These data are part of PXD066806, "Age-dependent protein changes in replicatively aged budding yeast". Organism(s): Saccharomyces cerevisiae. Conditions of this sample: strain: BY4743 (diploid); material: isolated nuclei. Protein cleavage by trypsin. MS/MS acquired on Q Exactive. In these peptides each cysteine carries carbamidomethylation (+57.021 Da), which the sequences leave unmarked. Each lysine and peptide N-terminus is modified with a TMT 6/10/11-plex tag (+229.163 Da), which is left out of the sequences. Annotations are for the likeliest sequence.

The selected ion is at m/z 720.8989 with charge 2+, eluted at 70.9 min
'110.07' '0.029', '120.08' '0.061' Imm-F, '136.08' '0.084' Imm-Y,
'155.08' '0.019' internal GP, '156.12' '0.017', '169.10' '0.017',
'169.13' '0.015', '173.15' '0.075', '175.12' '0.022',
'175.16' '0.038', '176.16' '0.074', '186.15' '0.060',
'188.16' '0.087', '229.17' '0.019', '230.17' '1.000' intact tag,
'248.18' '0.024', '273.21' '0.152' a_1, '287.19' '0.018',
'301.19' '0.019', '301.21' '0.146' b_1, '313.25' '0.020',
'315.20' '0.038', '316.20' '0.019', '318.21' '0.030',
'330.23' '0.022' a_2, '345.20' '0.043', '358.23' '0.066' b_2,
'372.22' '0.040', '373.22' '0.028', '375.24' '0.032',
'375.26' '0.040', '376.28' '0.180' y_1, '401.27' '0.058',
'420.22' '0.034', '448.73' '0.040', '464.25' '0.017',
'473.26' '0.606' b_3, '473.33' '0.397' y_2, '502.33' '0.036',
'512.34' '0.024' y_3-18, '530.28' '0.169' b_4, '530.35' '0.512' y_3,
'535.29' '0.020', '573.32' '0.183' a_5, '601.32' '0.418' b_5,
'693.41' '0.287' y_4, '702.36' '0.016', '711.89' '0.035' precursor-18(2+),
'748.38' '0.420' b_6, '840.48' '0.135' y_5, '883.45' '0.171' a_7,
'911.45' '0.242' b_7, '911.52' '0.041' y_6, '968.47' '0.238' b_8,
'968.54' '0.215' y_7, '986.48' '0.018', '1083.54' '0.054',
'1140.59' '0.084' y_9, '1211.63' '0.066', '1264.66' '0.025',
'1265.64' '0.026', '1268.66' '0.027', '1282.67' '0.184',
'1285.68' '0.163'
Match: AGDGAFYGPK
Estimated confidence: confident
Lower-ranked matches: -
PTMs: only the fixed ones
Mass error: +1.2 ppm
Cleavages seen: 9 of 9
Protein match: Threonine--tRNA ligase, cytoplasmic (THS1, P04801)
Residues: 541-550
Protein's organism: Saccharomyces cerevisiae
Termini: one end was not made by the enzyme
Residues the ladder does not order: none